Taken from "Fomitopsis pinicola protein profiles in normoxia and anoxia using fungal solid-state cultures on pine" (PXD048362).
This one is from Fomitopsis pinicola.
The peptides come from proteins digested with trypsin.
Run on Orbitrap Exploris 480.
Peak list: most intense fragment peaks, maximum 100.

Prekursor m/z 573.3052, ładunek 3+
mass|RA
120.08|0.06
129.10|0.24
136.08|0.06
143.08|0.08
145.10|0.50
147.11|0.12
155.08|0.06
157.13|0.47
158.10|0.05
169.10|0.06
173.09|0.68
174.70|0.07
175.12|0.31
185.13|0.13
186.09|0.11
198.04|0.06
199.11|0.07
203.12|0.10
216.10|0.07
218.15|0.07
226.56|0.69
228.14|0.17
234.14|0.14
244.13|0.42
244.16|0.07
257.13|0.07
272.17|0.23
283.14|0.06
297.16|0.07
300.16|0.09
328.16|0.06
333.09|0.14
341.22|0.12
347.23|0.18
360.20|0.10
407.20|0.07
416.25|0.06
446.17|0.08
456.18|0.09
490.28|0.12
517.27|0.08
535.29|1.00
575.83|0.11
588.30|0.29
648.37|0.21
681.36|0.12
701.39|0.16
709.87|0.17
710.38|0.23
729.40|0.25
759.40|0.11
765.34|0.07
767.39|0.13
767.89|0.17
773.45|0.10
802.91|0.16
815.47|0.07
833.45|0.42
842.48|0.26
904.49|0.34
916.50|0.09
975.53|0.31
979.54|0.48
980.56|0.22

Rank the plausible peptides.
IADGPDAVHIQQIGQR
Posterior probability: 0.99

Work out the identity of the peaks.
157.13 a2
175.12 y1
185.13 b2
360.20 y3
490.28 y8++
681.36 y12++
709.87 y13++
710.38 y13++ isotope
729.40 y6
767.39 y14++
767.89 y14++ isotope
802.91 y15++
842.48 y7
979.54 y8

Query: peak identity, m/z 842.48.
Ion: y7. m/z: 842.48. Corresponds to the last 7 residues (IQQIGQR), charge 1+.

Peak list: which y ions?
y1, y3, y6, y7, y8, y12, y13, y14 and y15.

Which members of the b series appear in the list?
b2.

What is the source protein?
Acyl-CoA dehydrogenase NM domain-like protein (DAEQUDRAFT_722791, A0A165SXG2, Daedalea quercina), residues 406 to 421; number of other genes with the same peptide: 1.